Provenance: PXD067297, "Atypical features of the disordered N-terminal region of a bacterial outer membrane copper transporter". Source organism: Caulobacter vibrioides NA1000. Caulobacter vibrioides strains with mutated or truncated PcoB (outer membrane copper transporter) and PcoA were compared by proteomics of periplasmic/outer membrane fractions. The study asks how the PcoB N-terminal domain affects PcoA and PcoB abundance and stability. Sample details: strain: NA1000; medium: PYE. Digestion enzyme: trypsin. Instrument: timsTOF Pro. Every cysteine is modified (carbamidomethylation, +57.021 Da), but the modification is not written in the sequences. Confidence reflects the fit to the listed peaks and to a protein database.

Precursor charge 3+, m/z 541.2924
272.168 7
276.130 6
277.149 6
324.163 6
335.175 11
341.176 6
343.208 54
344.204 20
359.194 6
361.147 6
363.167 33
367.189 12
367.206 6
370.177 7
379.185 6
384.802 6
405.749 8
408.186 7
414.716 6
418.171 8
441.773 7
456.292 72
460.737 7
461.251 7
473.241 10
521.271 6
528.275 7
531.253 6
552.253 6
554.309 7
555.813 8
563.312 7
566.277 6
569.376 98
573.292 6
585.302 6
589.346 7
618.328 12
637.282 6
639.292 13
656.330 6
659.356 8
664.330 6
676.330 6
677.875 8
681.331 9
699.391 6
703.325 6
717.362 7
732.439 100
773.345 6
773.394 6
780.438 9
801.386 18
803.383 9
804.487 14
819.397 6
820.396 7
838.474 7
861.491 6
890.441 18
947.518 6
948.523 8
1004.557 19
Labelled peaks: {"y2": 272.168, "a3": 335.175, "y3": 343.208, "b3": 363.167, "y4": 456.292, "y5": 569.376, "b6": 618.328, "y6": 732.439, "b9-H2O": 801.386, "b9": 819.397, "b10": 890.441, "y9": 947.518, "y10": 1004.557}
Best hit: SFQVGVGSGAYLIAPR (confidence 99%)
Elemental formula: C74H116N20O21 | Mass error: -4.3 ppm | Matched intensity: 55% | From protein: TonB-dependent receptor (CCNA_01859, A0A0H3C8C8) | Residues: 458-473 | Organism: Caulobacter vibrioides | Observed mass: 1620.855 Da